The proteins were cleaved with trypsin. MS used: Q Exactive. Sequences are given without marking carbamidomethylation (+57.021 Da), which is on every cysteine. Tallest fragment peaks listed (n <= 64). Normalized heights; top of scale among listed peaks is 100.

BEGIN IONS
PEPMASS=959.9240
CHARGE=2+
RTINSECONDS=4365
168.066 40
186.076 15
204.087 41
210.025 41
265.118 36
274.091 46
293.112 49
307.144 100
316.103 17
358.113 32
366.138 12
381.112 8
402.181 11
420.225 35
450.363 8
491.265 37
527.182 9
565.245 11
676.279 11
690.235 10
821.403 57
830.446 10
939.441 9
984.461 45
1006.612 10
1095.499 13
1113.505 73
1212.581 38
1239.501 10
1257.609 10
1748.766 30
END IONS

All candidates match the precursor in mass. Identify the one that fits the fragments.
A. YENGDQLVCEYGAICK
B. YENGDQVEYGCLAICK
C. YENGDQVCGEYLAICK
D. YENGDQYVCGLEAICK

YENGDQVEYGCLAICK, option B. b and y ion matches: 5 for A, 8 for B, 6 for C and 5 for D.

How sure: confident
Peak annotations:
mz,ion
265.118,a2
293.112,b2
307.144,y2
402.181,int GCLA
420.225,y3
491.265,y4
690.235,b6-NH3
821.403,y7
984.461,y8
1095.499,y9-H2O
1113.505,y9
1212.581,y10